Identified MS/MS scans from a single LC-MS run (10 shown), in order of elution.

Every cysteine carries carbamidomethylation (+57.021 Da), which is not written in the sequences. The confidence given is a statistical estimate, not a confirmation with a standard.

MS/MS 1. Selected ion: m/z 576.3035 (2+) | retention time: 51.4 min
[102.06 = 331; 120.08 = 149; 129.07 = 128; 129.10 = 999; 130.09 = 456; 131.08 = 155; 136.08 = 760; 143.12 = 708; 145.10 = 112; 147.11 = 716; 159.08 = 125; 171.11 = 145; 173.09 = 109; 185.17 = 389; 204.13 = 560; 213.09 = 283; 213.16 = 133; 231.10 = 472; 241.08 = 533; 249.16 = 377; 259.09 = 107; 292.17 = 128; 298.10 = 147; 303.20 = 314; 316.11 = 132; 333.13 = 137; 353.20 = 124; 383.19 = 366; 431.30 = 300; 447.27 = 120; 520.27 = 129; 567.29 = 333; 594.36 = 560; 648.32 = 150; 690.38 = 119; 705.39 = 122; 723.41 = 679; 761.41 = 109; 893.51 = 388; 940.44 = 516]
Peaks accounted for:
* 147.11 = y1 +K
* 204.13 = y2 +G
* 303.20 = y3 +V
* 431.30 = y4 +K
* 594.36 = y5 +Y
* 723.41 = y6 +E
* 893.51 = y8 +GI
* 447.27 = y8^2+
* 259.09 = b2 +EE
* 316.11 = b3 +G
* 129.10 = y1-H2O
* 130.09 = y1-NH3
* 705.39 = y6-H2O
* 353.20 = y6-H2O^2+
* 241.08 = b2-H2O
* 298.10 = b3-H2O
* 102.06 = a1
* 231.10 = a2
* 567.29 = precursor-H2O^2+
* 143.12 = GI-CO internal
* 171.11 = GI internal
* 292.17 = YK internal
* 136.08 = immonium Y
Best candidate: EEGIEYKVGK, 99%
Elemental formula: C51H82N12O18 | Organism: Homo sapiens

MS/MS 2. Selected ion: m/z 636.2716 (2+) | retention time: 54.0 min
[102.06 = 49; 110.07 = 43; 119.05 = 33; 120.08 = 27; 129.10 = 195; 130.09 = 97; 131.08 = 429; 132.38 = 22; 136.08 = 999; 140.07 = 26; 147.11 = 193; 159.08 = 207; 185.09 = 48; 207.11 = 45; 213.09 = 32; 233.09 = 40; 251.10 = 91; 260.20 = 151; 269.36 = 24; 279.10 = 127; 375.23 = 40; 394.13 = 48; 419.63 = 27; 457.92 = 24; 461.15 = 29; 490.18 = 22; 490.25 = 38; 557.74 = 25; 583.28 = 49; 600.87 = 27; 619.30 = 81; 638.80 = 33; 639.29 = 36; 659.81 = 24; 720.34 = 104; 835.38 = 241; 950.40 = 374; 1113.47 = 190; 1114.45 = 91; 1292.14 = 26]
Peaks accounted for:
* 147.11 = y1 +K
* 260.20 = y2 +L
* 375.23 = y3 +D
* 490.25 = y4 +N[+0.9840]
* 619.30 = y5 +E
* 720.34 = y6 +T
* 835.38 = y7 +D
* 950.40 = y8 +D
* 1113.47 = y9 +Y
* 159.08 = b2 +SA
* 129.10 = y1-H2O
* 130.09 = y1-NH3
* 131.08 = a2
* 251.10 = YD-CO internal
* 279.10 = YD internal
* 394.13 = YDD internal
* 102.06 = immonium E
* 136.08 = immonium Y
Best candidate: SAYDDTEN[+0.9840]DLK, 99%
Elemental formula: C52H78N12O25 | Organism: Homo sapiens

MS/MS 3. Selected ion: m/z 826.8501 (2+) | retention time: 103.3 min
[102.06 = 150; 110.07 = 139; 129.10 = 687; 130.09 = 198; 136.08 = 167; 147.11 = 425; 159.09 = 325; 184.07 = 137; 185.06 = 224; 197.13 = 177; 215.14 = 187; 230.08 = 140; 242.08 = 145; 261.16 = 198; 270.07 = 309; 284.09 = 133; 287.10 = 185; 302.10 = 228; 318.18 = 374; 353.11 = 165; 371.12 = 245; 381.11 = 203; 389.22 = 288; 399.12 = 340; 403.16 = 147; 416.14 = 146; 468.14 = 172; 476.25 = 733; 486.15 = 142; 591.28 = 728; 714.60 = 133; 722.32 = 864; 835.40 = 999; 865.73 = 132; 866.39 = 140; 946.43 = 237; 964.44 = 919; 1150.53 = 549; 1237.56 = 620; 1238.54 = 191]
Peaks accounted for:
* 147.11 = y1 +K
* 261.16 = y2 +N
* 318.18 = y3 +G
* 389.22 = y4 +A
* 476.25 = y5 +S
* 591.28 = y6 +D
* 722.32 = y7 +M
* 835.40 = y8 +L
* 964.44 = y9 +E
* 1150.53 = y10 +W
* 1237.56 = y11 +S
* 230.08 = b2 +NN[+0.9840]
* 287.10 = b3 +G
* 416.14 = b4 +E
* 129.10 = y1-H2O
* 130.09 = y1-NH3
* 270.07 = b3-NH3
* 399.12 = b4-NH3
* 486.15 = b5-NH3
* 284.09 = N[+0.9840]GE-H2O internal
* 302.10 = N[+0.9840]GE internal
* 403.16 = ESW internal
* 102.06 = immonium E
* 159.09 = immonium W
Best candidate: NN[+0.9840]GESWELMDSAGNK, 98%
Elemental formula: C67H101N19O28S | Organism: Homo sapiens

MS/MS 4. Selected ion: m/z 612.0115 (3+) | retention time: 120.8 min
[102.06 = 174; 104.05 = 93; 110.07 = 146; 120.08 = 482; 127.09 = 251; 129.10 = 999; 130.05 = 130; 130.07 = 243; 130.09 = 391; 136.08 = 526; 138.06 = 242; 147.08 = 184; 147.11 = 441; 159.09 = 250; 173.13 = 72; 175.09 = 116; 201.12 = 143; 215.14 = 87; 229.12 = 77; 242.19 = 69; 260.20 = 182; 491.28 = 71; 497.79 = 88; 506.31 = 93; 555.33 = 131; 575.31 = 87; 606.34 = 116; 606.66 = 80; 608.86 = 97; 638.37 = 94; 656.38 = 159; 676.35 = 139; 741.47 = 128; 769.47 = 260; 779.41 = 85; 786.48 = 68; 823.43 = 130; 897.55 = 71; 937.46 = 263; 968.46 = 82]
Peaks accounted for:
* 147.11 = y1 +K
* 260.20 = y2 +I
* 575.31 = y5 +GEE
* 676.35 = y6 +T
* 823.43 = y7 +F
* 937.46 = y8 +N
* 555.33 = b5
* 656.38 = b6 +T
* 769.47 = b7 +L
* 897.55 = b8 +K
* 506.31 = b9^2+ +N
* 129.10 = y1-H2O
* 130.09 = y1-NH3
* 242.19 = y2-H2O
* 638.37 = b6-H2O
* 497.79 = b9-NH3^2+
* 779.41 = b14-NH3^2+
* 741.47 = a7
* 606.34 = precursor-NH3^3+
* 201.12 = DL-CO internal
* 215.14 = LT internal
* 229.12 = DL internal
* 102.06 = immonium E
* 120.08 = immonium F
Best candidate: GRDLLTLKNFTGEEIK, 99%
Elemental formula: C81H136N22O26 | Organism: Homo sapiens

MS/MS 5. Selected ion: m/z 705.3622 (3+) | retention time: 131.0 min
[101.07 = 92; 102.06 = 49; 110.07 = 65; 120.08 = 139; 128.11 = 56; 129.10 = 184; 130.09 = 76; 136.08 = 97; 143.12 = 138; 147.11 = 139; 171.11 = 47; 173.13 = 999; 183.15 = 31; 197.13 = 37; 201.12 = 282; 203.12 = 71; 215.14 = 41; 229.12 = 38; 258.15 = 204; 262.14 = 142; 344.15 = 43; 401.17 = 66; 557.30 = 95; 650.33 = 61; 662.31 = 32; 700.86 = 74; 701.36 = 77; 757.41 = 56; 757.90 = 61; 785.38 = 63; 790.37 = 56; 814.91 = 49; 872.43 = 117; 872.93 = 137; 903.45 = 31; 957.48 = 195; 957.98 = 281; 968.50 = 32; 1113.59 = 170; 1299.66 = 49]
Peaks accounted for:
* 147.11 = y1 +K
* 262.14 = y2 +D
* 662.31 = y5 +RED
* 790.37 = y6 +Q
* 1113.59 = y9 +PLI
* 557.30 = y9^2+
* 1299.66 = y11 +GE
* 650.33 = y11^2+
* 700.86 = y12^2+ +T
* 814.91 = y14^2+ +DL
* 957.48 = y17^2+ +GID
* 201.12 = b2 +TV
* 258.15 = b3 +G
* 129.10 = y1-H2O
* 130.09 = y1-NH3
* 173.13 = a2
* 143.12 = GI-CO internal
* 171.11 = GI internal
* 197.13 = LT-H2O internal
* 215.14 = LT internal
* 229.12 = ID internal
* 344.15 = IDD internal
* 401.17 = GIDD internal
* 101.07 = immonium Q
* 102.06 = immonium E
* 701.36 = y12^2+ iso1
* 957.98 = y17^2+ iso1
Best candidate: TVGIDDLTGEPLIQREDDK, 99%
Elemental formula: C89H148N24O35 | Organism: Homo sapiens

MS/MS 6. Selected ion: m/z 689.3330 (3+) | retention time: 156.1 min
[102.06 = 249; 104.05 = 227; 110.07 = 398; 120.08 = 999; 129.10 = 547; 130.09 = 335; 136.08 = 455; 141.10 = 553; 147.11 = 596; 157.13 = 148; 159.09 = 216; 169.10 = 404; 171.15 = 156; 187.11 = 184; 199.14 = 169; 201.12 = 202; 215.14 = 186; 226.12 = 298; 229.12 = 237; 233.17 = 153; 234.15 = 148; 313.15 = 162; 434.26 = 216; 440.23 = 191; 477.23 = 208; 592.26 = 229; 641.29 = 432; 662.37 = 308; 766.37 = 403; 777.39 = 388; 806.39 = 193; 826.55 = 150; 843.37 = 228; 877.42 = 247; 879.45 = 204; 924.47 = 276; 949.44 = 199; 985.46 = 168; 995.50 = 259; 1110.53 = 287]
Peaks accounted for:
* 147.11 = y1 +K
* 434.26 = y3 +RM
* 662.37 = y5 +LD
* 777.39 = y6 +D
* 924.47 = y7 +F
* 995.50 = y8 +A
* 1110.53 = y9 +D
* 877.42 = y15^2+
* 949.44 = y17^2+ +GS
* 169.10 = b2 +PA
* 226.12 = b3 +G
* 313.15 = b4 +S
* 641.29 = b7 +VND
* 843.37 = b9 +MA
* 129.10 = y1-H2O
* 130.09 = y1-NH3
* 141.10 = a2
* 187.11 = SV internal
* 201.12 = LD-CO internal
* 229.12 = LD internal
* 104.05 = immonium M
* 120.08 = immonium F
Best candidate: PAGSVNDMALDAFDLDRMK, 99%
Elemental formula: C87H140N24O30S2 | Organism: Homo sapiens

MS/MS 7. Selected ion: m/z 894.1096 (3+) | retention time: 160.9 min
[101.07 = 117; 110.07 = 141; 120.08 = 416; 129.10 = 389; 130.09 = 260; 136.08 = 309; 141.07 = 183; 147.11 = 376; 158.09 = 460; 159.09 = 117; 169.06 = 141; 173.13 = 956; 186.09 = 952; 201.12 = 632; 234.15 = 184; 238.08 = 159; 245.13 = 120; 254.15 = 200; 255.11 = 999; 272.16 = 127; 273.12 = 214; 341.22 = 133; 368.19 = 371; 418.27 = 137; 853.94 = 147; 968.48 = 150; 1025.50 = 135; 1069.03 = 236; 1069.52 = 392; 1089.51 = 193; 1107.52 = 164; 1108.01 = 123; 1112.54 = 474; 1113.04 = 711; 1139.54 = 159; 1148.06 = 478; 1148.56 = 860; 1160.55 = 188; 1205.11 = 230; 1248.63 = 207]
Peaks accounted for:
* 147.11 = y1 +K
* 853.94 = y14^2+
* 968.48 = y16^2+ +ND
* 1025.50 = y17^2+ +N
* 1069.03 = y18^2+ +S
* 1112.54 = y19^2+ +S
* 1148.06 = y20^2+ +A
* 186.09 = b2 +NA
* 273.12 = b3 +S
* 129.10 = y1-H2O
* 130.09 = y1-NH3
* 201.12 = y2-NH3
* 1139.54 = y20-NH3^2+
* 169.06 = b2-NH3
* 255.11 = b3-H2O
* 368.19 = b4-H2O
* 158.09 = a2
* 245.13 = a3
* 254.15 = ASL-H2O internal
* 272.16 = ASL internal
* 341.22 = LQV internal
* 101.07 = immonium Q
* 136.08 = immonium Y
* 1069.52 = y18^2+ iso1
* 1113.04 = y19^2+ iso1
* 1148.56 = y20^2+ iso1
Best candidate: NASLASSNNDLQVAEEQYQRLMAK, 90%
Elemental formula: C111H182N34O41S | Organism: Homo sapiens

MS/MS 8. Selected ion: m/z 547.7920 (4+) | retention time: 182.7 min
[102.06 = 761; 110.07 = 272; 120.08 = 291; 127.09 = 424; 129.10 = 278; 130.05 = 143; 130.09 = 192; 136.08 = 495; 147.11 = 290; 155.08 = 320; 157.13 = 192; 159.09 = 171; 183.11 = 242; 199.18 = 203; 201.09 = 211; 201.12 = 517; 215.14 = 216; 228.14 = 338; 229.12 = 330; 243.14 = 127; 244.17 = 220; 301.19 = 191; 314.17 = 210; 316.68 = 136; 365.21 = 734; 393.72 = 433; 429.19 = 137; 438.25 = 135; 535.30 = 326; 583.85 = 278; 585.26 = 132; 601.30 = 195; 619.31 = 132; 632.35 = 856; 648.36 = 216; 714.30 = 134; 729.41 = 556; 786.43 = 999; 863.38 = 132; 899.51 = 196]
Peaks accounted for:
* 147.11 = y1 +K
* 244.17 = y2 +P
* 301.19 = y3 +G
* 438.25 = y4 +H
* 535.30 = y5 +P
* 632.35 = y6 +P
* 316.68 = y6^2+
* 729.41 = y7 +P
* 365.21 = y7^2+
* 786.43 = y8 +G
* 393.72 = y8^2+
* 899.51 = y9 +I
* 229.12 = b2 +EV
* 619.31 = b5 +INY
* 863.38 = b7 +ED
* 129.10 = y1-H2O
* 130.09 = y1-NH3
* 601.30 = b5-H2O
* 102.06 = a1
* 201.12 = a2
* 127.09 = GP-CO internal
* 155.08 = GP internal
* 201.09 = EA internal
* 215.14 = IE-CO internal
* 228.14 = IN internal
* 243.14 = IE internal
* 314.17 = IEA internal
* 110.07 = immonium H
* 136.08 = immonium Y
Best candidate: EVINYEDIEALIGPPPHGPK, 99%
Elemental formula: C100H154N24O31 | Organism: Homo sapiens

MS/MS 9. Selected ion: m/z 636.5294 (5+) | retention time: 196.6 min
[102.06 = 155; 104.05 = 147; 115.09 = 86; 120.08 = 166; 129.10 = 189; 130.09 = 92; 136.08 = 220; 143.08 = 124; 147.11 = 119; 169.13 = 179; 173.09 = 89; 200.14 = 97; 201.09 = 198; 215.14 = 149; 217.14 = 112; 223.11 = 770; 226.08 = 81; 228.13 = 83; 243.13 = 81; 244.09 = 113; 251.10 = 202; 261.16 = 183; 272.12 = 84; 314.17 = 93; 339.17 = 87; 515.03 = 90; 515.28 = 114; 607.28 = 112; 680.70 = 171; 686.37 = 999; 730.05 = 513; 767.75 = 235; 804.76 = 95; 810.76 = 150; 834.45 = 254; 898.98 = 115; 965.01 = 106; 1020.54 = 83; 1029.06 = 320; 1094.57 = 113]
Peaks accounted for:
* 147.11 = y1 +K
* 261.16 = y2 +N
* 1029.06 = y16^2+
* 686.37 = y16^3+
* 1094.57 = y17^2+ +M
* 730.05 = y17^3+
* 767.75 = y18^3+ +I
* 810.76 = y19^3+ +E
* 834.45 = y20^3+ +A
* 251.10 = b2 +SY
* 607.28 = b5 +ENL
* 129.10 = y1-H2O
* 130.09 = y1-NH3
* 1020.54 = y16-NH3^2+
* 223.11 = a2
* 115.09 = AA-CO internal
* 143.08 = AA internal
* 173.09 = AE-CO internal
* 200.14 = NL-CO internal
* 201.09 = AE internal
* 215.14 = EI-CO internal
* 226.08 = EN-H2O internal
* 228.13 = NL internal
* 243.13 = EI internal
* 244.09 = EN internal
* 272.12 = AAE internal
* 314.17 = AEI internal
* 102.06 = immonium E
* 104.05 = immonium M
* 120.08 = immonium F
* 136.08 = immonium Y
Best candidate: SYENLAAEIMPVEYREVFIRLQHENK, 90%
Elemental formula: C142H220N38O43S | Organism: Homo sapiens

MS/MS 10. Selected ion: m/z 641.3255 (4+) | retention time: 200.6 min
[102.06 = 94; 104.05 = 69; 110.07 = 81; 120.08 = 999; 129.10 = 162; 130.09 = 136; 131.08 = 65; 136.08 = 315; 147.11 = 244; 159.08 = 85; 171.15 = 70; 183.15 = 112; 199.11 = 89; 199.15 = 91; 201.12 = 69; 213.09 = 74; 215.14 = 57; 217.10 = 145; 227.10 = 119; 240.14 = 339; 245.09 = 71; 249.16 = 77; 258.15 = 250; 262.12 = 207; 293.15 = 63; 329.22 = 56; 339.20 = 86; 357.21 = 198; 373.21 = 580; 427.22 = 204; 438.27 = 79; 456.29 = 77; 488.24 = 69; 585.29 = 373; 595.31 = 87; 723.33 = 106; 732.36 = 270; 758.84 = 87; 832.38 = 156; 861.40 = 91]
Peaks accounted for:
* 147.11 = y1 +K
* 373.21 = y3 +PE
* 488.24 = y4 +D
* 585.29 = y5 +P
* 293.15 = y5^2+
* 732.36 = y6 +F
* 861.40 = y7 +E
* 159.08 = b2 +GT
* 258.15 = b3 +V
* 357.21 = b4 +V
* 456.29 = b5 +V
* 129.10 = y1-H2O
* 130.09 = y1-NH3
* 832.38 = y14-NH3^2+
* 240.14 = b3-H2O
* 339.20 = b4-H2O
* 438.27 = b5-H2O
* 131.08 = a2
* 329.22 = a4
* 171.15 = VV-CO internal
* 199.11 = PT internal
* 199.15 = VV internal
* 201.12 = TV internal
* 213.09 = PD internal
* 215.14 = TL internal
* 227.10 = PE internal
* 427.22 = PTLD internal
* 102.06 = immonium E
* 120.08 = immonium F
* 136.08 = immonium Y
Best candidate: GTVVVPTLDSVLYDNQEFPDPEK, 90%
Elemental formula: C115H176N26O40 | Organism: Homo sapiens

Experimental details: Species sampled: Homo sapiens. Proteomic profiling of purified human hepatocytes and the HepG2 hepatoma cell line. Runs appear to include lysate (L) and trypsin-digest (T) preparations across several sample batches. Sample conditions: method: Q Exactive, LC-MS/MS. Digestion: trypsin. Fragmented by HCD.